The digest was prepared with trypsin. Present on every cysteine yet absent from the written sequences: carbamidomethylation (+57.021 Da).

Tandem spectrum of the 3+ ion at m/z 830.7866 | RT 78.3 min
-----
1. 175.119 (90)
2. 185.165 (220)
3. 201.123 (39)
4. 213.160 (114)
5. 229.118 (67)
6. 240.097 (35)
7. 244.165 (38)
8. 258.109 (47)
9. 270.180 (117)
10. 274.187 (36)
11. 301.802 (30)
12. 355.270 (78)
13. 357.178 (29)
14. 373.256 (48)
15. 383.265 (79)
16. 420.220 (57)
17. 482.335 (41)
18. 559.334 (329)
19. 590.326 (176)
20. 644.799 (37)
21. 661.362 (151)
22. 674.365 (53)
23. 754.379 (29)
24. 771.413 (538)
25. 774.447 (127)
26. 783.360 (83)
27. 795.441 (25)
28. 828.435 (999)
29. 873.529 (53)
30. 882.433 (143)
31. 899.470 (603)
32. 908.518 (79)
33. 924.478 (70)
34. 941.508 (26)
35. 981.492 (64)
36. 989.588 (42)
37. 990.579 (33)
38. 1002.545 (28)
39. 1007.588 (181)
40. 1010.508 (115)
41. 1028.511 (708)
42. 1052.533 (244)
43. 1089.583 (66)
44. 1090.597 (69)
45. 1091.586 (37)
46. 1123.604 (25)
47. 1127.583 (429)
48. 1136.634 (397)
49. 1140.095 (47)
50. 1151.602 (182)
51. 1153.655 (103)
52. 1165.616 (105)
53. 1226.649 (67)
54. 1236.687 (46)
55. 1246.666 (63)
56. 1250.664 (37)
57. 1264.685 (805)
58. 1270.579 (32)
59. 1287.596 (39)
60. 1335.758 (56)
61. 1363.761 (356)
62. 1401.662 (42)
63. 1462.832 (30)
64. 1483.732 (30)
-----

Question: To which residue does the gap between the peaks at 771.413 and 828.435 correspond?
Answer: Spacing 57.022 -> glycine (G), residue mass 57.021.

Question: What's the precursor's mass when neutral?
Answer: M = (m/z − 1.00728) × 3 = 2489.338 Da.

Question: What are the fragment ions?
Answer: 175.119 = y1; 274.187 = y2; 373.256 = y3; 559.334 = y4; 674.365 = y5; 771.413 = y6; 828.435 = y7; 899.470 = y8; 1028.511 = y9; 1127.583 = y10; 1226.649 = y11; 213.160 = b2; 270.180 = b3; 383.265 = b4; 482.335 = b5; 908.518 = b9; 1007.588 = b10; 1136.634 = b11; 1264.685 = b12; 1363.761 = b13; 1462.832 = b14; 754.379 = y6-17; 1010.508 = y9-18; 989.588 = b10-18; 1246.666 = b12-18; 185.165 = a2; 355.270 = a4; 1236.687 = a12; 1335.758 = a13; 201.123 = internal VT; 229.118 = internal VE; 240.097 = internal EQ-18; 258.109 = internal EQ; 357.178 = internal VEQ

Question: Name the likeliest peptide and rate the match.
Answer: VIGLVTSHTVEQVVEAGPDWVVR (confidence 0.99)

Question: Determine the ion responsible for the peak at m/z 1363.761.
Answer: For m/z 1363.761, the assignment is b13: the first 13 residues (VIGLVTSHTVEQV), charge 1+.

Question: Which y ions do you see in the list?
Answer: y1, y2, y3, y4, y5, y6, y7, y8, y9, y10 and y11.

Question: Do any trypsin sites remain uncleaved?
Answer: No, none.

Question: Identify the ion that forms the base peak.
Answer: What appears at m/z 828.435 is y7, namely the last 7 residues (GPDWVVR), charge 1+.